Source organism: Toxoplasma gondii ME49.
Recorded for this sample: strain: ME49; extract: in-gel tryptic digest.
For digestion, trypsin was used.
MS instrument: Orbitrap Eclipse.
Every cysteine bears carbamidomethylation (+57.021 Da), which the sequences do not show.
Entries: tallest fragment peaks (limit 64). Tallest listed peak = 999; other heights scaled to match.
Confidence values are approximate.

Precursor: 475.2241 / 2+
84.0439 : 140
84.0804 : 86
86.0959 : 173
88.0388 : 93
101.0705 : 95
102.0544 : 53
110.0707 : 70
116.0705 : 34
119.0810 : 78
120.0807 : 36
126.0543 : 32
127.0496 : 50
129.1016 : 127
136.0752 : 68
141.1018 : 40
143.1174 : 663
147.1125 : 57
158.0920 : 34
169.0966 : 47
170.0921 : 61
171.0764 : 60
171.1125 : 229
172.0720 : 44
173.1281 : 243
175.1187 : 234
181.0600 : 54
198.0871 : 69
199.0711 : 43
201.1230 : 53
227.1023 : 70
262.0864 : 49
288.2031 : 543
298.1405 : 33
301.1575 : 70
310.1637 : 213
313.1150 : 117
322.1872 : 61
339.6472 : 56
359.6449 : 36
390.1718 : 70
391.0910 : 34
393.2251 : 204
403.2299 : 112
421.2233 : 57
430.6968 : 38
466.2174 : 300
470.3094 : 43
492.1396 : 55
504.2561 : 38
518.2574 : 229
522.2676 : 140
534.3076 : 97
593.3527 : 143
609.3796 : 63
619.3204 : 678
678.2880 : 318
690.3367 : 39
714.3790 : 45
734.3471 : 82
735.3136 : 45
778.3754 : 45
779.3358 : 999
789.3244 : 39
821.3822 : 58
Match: AVTCDDLR
ID confidence: almost certain
Chemical formula: C37H64N12O15S
Calculated monoisotopic mass: 948.4335 Da
Mass error: +0.2 ppm
Share of listed intensity explained: 55%
Bonds covered: 6 of 7
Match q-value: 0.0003
Observed mass: 948.434 Da
Annotated peaks: 175.1187 is y1, 288.2031 is y2, 403.2299 is y3, 518.2574 is y4, 678.2880 is y5, 339.6472 is y5++, 779.3358 is y6, 390.1718 is y6++, 171.1125 is b2, 158.0920 is y1-NH3, 430.6968 is y7-H2O++, 143.1174 is a2, 466.2174 is precursor-H2O++, 173.1281 is internal-VT-CO, 201.1230 is internal-VT, 262.0864 is internal-TC, 391.0910 is internal-CDD, 492.1396 is internal-TCDD, 86.0959 is imm. L/I, 88.0388 is imm. D
Probably mixed in: QSDPEAFR (2+, m/z 475.22): 322.1872 is y2, 393.2251 is y3, 522.2676 is y4, 619.3204 is y5, 734.3471 is y6, 821.3822 is y7